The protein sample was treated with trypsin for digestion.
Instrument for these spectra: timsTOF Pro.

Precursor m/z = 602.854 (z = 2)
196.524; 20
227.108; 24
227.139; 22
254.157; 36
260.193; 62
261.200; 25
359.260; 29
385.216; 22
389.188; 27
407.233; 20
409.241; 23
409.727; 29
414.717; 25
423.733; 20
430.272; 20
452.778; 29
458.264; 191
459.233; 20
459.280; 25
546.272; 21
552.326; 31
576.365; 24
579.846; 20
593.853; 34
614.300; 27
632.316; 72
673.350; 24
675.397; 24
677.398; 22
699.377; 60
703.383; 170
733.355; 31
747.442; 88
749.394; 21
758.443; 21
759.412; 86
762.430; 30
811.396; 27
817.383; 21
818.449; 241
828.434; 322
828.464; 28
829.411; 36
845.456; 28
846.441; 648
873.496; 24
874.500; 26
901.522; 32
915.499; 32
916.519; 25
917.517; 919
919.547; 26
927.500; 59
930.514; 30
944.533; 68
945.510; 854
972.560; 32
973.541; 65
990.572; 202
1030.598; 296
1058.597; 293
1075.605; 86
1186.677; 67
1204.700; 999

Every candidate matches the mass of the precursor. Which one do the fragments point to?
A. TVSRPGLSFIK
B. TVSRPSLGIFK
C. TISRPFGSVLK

Select C (TISRPFGSVLK).

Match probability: 0.99
Peaks accounted for:
- 1204.700: p
- 917.517: a9
- 945.510: b9
- 846.441: b8
- 828.434: b8-H2O
- 1030.598: a10
- 1058.597: b10
- 818.449: a8
- 990.572: y9
- 458.264: b4
- 747.442: y7
- 759.412: b7
- 973.541: y9-NH3
- 260.193: y2
- 927.500: b9-H2O
- 829.411: b8-NH3
- 593.853: p-H2O^2
- 972.560: y9-H2O
- 552.326: y10^2
- 359.260: y3
- 414.717: b8-H2O^2
- 430.272: a4
- 423.733: b8^2